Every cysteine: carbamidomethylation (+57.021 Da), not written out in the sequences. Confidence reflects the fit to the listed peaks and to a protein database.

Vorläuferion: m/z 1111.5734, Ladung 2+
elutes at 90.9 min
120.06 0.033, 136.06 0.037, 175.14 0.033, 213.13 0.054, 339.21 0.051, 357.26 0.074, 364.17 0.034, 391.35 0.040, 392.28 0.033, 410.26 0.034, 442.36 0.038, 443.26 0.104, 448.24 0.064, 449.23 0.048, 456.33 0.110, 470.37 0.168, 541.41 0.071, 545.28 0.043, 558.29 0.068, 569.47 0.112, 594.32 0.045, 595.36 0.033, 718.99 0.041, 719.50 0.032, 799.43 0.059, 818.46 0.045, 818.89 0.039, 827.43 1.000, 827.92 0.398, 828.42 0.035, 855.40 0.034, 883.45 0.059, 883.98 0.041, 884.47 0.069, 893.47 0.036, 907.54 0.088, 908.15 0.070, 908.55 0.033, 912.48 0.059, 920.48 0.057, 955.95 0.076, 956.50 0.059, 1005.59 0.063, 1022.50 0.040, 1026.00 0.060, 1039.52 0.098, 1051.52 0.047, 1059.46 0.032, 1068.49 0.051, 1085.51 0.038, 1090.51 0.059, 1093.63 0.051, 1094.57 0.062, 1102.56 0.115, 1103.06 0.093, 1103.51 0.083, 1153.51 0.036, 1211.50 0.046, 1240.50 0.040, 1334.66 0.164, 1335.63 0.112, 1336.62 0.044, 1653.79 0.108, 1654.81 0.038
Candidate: VLVSGLPPSGSWQDLKDHMR [near certain, 99%]
PTMs: none
Molecular formula: C98H156N28O29S
Monoisotopic mass: 2221.1314 Da
Mass error: +0.4 ppm
Matched intensity: 45%
Bonds covered: 10 of 19
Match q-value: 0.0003
Protein: Serine/arginine-rich splicing factor 9 (SRSF9, Q13242)
Position in protein: 113-132
Protein's organism: Homo sapiens
Ion assignments: y1 at 175.14; b2 at 213.13; y3 at 443.26; b5 at 456.33; a6 at 541.41; y4 at 558.29; b6 at 569.47; y6 at 799.43; y14-H2O++ at 818.46; y14++ at 827.43; y15++ at 883.98; b10 at 907.54; y16++ at 912.48; y17++ at 955.95; y18++ at 1005.59; parent-H2O++ at 1102.56; y9-NH3 at 1211.50; y14 at 1653.79; y14 M+1 at 1654.81

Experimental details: Sample source (organism): Homo sapiens. Proteolytic enzyme: trypsin. Recorded with HCD fragmentation (instrument: Orbitrap Fusion Lumos). Fragment m/z values are accurate only to about 0.5.